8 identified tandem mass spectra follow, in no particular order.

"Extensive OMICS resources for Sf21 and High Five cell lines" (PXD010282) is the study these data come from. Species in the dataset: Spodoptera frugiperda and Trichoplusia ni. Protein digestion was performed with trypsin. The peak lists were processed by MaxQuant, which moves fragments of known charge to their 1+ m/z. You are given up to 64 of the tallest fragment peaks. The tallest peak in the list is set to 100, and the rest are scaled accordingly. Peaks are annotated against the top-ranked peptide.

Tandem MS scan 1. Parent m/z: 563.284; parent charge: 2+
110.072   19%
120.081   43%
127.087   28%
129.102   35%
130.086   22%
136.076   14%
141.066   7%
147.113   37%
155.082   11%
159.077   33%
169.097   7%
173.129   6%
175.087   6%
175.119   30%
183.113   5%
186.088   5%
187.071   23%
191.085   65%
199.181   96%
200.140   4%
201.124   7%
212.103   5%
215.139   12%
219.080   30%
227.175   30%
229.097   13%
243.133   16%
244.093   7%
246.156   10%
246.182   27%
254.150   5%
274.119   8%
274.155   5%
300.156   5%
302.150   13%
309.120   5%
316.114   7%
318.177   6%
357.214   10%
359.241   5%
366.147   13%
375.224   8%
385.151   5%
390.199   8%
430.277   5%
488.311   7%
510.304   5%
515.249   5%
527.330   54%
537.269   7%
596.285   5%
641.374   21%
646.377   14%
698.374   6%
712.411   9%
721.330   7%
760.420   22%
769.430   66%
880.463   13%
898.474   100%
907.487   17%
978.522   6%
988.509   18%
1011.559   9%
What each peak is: a2 191.085 | imm(F) 120.081 | y1 147.113 | y1-H2O 129.102 | b2 219.080 | y2 246.182 | y7 760.420 | y1-NH3 130.086 | y8 907.487 | y6 646.377 | b3-CH4SO 302.150 | b3 366.147 | b2-CH4SO 155.082 | y3-H2O 357.214 | y3 375.224 | y4 488.311 | y9 978.522
Candidate sequences: {"M[+15.9949]AFNGTLEVK": "99%"}

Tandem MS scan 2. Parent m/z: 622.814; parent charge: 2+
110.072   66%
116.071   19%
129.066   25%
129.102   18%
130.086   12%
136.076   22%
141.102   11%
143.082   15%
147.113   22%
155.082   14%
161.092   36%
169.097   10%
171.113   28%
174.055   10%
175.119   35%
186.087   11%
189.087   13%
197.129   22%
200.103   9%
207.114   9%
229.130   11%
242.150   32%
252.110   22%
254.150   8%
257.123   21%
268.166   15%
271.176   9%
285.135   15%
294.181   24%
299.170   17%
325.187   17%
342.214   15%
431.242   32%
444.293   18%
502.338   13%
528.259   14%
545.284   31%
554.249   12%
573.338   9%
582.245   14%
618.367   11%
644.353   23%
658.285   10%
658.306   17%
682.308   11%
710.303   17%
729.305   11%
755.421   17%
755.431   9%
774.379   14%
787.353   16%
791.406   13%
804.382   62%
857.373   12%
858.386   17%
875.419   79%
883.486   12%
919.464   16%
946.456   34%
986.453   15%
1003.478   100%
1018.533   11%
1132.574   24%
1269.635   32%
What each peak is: y9 1003.478 | y7 875.419 | imm(H) 110.072 | y6 804.382 | y8 946.456 | b3 242.150 | y3 431.242 | y4 545.284 | int LG 171.113 | b2 129.066 | y2 294.181 | y5 644.353 | y1 147.113 | int NH 252.110 | y1-H2O 129.102 | b4 299.170 | y7-NH3 858.386 | y6-NH3 787.353 | int HF 285.135 | y9-NH3 986.453 | int AA 143.082 | y4-NH3 528.259 | y1-NH3 130.086 | a4 271.176 | int GAA 200.103
Candidate sequences: {"GALGAAC[+57.0215]VNHFK": "99%"}

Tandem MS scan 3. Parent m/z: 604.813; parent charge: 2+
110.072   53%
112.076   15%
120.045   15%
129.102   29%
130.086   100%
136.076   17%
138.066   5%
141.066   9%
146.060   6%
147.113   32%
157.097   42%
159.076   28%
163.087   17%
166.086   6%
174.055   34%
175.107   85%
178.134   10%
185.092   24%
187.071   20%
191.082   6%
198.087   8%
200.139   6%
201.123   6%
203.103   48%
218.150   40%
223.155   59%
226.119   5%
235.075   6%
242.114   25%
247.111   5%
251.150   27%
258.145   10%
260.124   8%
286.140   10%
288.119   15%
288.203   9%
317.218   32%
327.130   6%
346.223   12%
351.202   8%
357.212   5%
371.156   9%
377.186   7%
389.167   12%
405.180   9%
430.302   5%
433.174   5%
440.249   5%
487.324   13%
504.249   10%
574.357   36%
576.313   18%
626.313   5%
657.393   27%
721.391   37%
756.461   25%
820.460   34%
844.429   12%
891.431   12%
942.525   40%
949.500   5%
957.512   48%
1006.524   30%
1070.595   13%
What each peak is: y1-NH3 130.086 | a2 175.107 | b2 203.103 | y2 218.150 | y10-CH4SO 942.525 | y7 721.391 | y6 574.357 | y8 820.460 | y1 147.113 | y3 317.218 | y10 1006.524 | y1-H2O 129.102 | int TG 159.076 | y7-CH4SO 657.393 | b3-H2O 242.114 | y8-CH4SO 756.461 | b2-H2O 185.092 | int GE 187.071 | int TGE 288.119 | y5 487.324 | b4 389.167 | int GEV 286.140 | int SGI 258.145 | int TG-H2O 141.066 | int M[+15.9949]SGI 405.180 | b4-H2O 371.156 | b3 260.124 | y2-H2O 200.139 | int M[+15.9949]S 235.075 | y2-NH3 201.123 | y9 949.500 | int SGIV 357.212 | int VM[+15.9949] 247.111 | y4 430.302 | int GEVM[+15.9949] 433.174
Candidate sequences: {"TTGEVM[+15.9949]SGIVAK": "99%"}

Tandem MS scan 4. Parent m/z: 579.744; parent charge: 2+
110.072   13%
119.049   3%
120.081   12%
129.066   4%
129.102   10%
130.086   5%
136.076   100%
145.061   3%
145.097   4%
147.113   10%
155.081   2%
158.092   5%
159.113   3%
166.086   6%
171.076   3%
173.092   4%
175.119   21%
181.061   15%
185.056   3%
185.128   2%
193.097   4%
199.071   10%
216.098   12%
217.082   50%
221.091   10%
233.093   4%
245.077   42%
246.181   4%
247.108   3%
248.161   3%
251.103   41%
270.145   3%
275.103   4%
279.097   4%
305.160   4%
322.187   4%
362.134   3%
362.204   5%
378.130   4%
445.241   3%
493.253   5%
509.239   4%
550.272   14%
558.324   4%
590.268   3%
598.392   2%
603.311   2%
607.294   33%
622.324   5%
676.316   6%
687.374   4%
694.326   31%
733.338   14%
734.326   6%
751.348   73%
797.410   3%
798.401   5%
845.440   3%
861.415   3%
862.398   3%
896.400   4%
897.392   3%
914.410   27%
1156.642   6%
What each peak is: imm(Y) 136.076 | y8 751.348 | a2 217.082 | b2 245.077 | y6 607.294 | y7 694.326 | y9 914.410 | y1 175.119 | y5 550.272 | y8-H2O 733.338 | imm(F) 120.081 | int YG 221.091 | y8-NH3 734.326 | y7-H2O 676.316 | y4 493.253 | y1-NH3 158.092 | y2 322.187 | y9-H2O 896.400 | int YG-CO 193.097 | y2-NH3 305.160 | int GS 145.061 | y9-NH3 897.392 | y6-NH3 590.268
Candidate sequences: {"DEYGSGGGNFR": "99%"}

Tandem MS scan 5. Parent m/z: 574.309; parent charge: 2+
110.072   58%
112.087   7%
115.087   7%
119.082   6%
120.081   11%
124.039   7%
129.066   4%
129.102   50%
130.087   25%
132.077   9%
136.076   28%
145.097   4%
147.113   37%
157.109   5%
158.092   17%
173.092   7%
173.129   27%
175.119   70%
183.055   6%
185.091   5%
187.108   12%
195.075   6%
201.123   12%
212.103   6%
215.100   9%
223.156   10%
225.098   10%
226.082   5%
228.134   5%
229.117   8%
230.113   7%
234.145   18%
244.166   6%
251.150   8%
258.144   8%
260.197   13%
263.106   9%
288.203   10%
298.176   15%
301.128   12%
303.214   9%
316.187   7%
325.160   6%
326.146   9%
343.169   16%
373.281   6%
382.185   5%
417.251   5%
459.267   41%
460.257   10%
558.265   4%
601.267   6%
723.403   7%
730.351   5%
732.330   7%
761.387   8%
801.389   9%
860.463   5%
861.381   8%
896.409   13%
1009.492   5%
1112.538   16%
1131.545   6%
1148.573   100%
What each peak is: imm(H) 110.072 | y1-H2O 129.102 | y1 147.113 | a2 173.129 | y1-NH3 130.087 | y2 234.145 | b2 201.123 | imm(F) 120.081 | b8 801.389 | y7 723.403 | y8 860.463 | b7 730.351
Candidate sequences: {"SISHSFAAISK": "99%"}

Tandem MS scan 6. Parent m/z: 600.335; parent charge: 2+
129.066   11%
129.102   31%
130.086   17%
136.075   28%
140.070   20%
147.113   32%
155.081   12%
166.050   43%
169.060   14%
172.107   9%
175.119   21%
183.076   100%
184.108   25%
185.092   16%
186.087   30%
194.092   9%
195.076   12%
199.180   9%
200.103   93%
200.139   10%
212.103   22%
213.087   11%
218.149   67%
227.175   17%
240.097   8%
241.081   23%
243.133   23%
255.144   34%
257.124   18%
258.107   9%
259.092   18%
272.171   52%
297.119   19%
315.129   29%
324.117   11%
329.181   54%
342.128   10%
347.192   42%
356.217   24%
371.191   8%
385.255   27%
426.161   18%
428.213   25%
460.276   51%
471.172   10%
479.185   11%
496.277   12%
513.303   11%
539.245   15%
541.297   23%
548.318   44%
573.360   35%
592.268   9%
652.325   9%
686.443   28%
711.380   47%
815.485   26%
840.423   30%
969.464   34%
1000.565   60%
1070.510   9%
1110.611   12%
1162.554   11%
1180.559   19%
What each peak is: b2-NH3 183.076 | b2 200.103 | y2 218.149 | y9 1000.565 | y3-H2O 329.181 | y4 460.276 | y3 347.192 | y5 573.360 | y1 147.113 | y1-H2O 129.102 | int QG 186.087 | int GQE 315.129 | y6 686.443 | y7 815.485 | int GQEL 428.213 | int ELL 356.217 | int EL 243.133 | int GQE-H2O 297.119 | b3 257.124 | int LL 227.175 | y1-NH3 130.086 | y10-H2O 1110.611 | y2-H2O 200.139 | int LL-CO 199.180 | a2 172.107 | int QE 258.107 | int QEL 371.191 | b3-NH3 240.097
Candidate sequences: {"AQGQELLIEAK": "99%"}

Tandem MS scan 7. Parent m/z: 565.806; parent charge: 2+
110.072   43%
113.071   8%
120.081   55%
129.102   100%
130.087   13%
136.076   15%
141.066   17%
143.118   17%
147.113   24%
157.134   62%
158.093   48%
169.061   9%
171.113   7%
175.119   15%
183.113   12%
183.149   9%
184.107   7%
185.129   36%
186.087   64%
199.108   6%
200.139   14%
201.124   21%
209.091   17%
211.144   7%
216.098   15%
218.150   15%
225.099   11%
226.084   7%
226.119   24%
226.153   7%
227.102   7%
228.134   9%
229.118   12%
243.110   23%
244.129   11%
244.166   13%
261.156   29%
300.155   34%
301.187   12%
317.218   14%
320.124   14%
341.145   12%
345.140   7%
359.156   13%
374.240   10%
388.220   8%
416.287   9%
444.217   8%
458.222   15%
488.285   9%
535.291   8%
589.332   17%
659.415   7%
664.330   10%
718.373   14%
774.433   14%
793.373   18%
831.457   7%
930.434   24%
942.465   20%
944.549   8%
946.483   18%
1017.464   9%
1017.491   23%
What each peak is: y1-H2O 129.102 | a2 157.134 | b2 185.129 | b3 300.155 | y2 261.156 | y1 147.113 | y8 946.483 | y5 589.332 | int LETN 458.222 | y6 718.373 | y1-NH3 130.087 | y2-NH3 244.129 | y3 374.240 | y4 488.285 | int ETN 345.140 | y7 831.457
Candidate sequences: {"IADLETNINK": "99%"}

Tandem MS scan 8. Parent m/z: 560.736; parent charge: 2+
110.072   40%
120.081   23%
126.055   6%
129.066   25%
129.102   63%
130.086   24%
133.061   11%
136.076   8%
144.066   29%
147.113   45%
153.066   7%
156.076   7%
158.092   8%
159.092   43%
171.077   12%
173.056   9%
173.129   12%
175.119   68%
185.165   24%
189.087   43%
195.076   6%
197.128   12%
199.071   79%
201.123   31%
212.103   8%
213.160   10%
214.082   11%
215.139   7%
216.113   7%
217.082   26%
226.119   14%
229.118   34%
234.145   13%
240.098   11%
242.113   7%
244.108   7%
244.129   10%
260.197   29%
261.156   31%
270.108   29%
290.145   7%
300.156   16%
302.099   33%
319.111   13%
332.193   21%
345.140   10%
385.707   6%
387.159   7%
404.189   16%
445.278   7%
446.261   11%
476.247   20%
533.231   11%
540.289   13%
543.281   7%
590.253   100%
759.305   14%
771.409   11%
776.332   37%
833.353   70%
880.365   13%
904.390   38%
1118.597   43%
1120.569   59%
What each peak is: y5 590.253 | b2-H2O 199.071 | y7 833.353 | y1 175.119 | imm(W) 159.092 | a2 189.087 | y8 904.390 | y6 776.332 | b3-H2O 270.108 | b2 217.082 | int AG 129.066 | y3 404.189 | y6-NH3 759.305 | y4 533.231 | b4 345.140 | y1-NH3 158.092 | int GW 244.108 | y3-NH3 387.159 | int GW-CO 216.113 | y2 290.145
Candidate sequences: {"DTAGWGENDR": "99%"}